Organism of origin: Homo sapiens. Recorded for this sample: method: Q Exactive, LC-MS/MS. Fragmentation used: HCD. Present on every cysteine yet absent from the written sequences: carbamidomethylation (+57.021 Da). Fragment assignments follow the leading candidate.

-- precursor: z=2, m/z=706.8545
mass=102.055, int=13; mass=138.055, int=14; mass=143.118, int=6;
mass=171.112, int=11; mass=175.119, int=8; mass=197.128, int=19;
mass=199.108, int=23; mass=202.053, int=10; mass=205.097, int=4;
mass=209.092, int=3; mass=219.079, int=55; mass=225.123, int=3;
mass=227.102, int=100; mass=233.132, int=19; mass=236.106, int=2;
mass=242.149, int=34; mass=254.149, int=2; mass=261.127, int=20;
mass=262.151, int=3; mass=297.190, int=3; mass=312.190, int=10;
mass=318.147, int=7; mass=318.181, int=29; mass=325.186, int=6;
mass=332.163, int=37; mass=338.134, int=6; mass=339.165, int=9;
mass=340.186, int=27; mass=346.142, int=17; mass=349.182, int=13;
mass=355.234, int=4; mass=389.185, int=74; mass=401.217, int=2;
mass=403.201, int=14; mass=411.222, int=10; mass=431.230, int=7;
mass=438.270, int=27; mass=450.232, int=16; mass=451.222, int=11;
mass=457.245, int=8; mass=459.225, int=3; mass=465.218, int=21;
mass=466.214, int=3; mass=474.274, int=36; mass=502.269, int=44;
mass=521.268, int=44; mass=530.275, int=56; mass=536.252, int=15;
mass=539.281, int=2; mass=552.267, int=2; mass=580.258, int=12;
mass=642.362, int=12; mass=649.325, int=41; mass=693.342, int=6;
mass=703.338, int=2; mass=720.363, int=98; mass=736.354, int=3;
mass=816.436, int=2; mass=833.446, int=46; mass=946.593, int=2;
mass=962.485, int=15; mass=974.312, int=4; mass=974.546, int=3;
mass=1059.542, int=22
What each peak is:
102.055 → immonium E
175.119 → y1
197.128 → a2
225.123 → b2
262.151 → y2
340.186 → internal-LEP
349.182 → y3
411.222 → internal-PEIA
450.232 → y4
451.222 → b4
521.268 → y5
530.275 → y10(2+)
539.281 → internal-PEIAQ
552.267 → a5
580.258 → b5
649.325 → y6
693.342 → b6
703.338 → y7-NH3
720.363 → y7
833.446 → y8
962.485 → y9
1059.542 → y10
Sequence: [Gln->pyro-Glu]-QLEPEIAQATSSR
Conf.: 99%
Other candidates: n/a
Modifications: cyclisation to pyroglutamate on the N-terminus | Chemical formula: C59H97N17O23 | Explained intensity: 40% | Backbone bonds with an ion: 11 of 12 | Protein match: Sideroflexin-5 (SFXN5, Q8TD22) | Residues: 320-332 | Observed mass: 1411.694 Da | Order taken from the database: Q1-L2